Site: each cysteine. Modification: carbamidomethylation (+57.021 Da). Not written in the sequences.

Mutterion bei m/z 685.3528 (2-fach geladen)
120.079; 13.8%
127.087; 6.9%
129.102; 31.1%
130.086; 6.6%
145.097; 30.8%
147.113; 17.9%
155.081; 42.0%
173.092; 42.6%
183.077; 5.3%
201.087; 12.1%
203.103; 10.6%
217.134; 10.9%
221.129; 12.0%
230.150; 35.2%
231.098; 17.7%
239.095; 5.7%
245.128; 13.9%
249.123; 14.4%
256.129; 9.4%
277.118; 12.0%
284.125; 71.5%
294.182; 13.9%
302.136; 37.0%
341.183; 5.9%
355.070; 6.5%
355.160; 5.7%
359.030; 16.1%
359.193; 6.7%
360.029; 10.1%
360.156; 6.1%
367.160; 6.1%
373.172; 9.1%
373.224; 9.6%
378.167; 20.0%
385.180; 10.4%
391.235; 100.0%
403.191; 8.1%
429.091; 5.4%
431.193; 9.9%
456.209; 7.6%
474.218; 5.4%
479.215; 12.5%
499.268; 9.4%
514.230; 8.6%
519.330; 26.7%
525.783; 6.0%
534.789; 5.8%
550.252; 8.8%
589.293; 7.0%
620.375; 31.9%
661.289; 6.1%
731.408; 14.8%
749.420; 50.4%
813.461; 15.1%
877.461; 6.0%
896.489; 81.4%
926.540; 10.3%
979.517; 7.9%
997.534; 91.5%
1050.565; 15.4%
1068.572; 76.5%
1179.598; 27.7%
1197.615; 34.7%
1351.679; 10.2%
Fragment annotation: 120.079 (imm(F)) | 129.102 (y1-H2O+) | 130.086 (y1-NH3+) | 145.097 (a2+) | 147.113 (y1+) | 155.081 (b2-H2O+) | 173.092 (b2+) | 183.077 (internal EA-H2O) | 201.087 (internal EA) | 203.103 (internal TE-CO) | 217.134 (internal PF-CO) | 221.129 (internal TF-CO) | 230.150 (internal TK) | 231.098 (internal TE) | 245.128 (internal PF) | 249.123 (internal TF) | 277.118 (internal FE) | 284.125 (b3-H2O+) | 294.182 (y2+) | 302.136 (b3+) | 341.183 (internal ETK-H2O) | 355.160 (b4-H2O+) | 359.193 (internal ETK) | 360.156 (internal TFE-H2O) | 373.172 (b4+) | 373.224 (y3-H2O+) | 378.167 (internal TFE) | 391.235 (y3+) | 456.209 (b5-H2O+) | 474.218 (b5+) | 479.215 (internal TFET) | 499.268 (y8++) | 519.330 (y4+) | 525.783 (y9-H2O++) | 534.789 (y9++) | 620.375 (y5+) | 731.408 (y6-H2O+) | 749.420 (y6+) | 896.489 (y7+) | 979.517 (y8-H2O+) | 997.534 (y8+) | 1050.565 (y9-H2O+) | 1068.572 (y9+) | 1179.598 (y10-H2O+) | 1197.615 (y10+)
Hits: {"ATEATFETKPFK": "very strong, 99%"}
Modified residues: none
Precursor error: -1.1 ppm
Matched intensity: 87%
Cleavages seen: 10 of 11
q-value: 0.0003
Termini: one end was not made by the enzyme
Order not shown by the fragments: A1-T2

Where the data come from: The sample: organism: Cuerna striata; material: spermatostyles (pooled from several males); extract: SDS-PAGE gel slice, in-gel tryptic digest; fraction: gel slice 3. Proteolysis: trypsin. Recorded on Orbitrap Fusion Lumos.